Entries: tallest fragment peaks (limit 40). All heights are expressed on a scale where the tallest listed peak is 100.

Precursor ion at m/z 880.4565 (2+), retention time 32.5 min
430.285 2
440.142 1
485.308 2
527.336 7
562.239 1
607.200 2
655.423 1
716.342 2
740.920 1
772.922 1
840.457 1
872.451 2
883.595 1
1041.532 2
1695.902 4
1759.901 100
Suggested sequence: TDGAM(+15.99)DASNLLKPALAR
How sure: high
Competing matches: none found
Modified residues: oxidation on M5
Elemental formula: C73H126N22O26S
Precursor mass error: +2.8 ppm
Matched intensity: 86%
Backbone bonds with an ion: 4 of 16
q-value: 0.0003
Protein match: Chaperone protein ClpB (clpB, Q57B27)
Protein positions: 290-306
Neutral mass: 1758.898 Da
Assigned peaks: 430.285 is y_4, 527.336 is y_5, 655.423 is y_6, 607.200 is b_6, 1759.901 is precursor

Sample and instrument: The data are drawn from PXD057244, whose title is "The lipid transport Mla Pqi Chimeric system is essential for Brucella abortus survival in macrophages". The sample analysed here came from Brucella abortus. The sample: material: cell lysate; extract: Strep-tag affinity pull-down of MpcA (MagStrep XT beads). Proteins were subjected to digestion with trypsin. Mass spectrometer used: timsTOF Pro.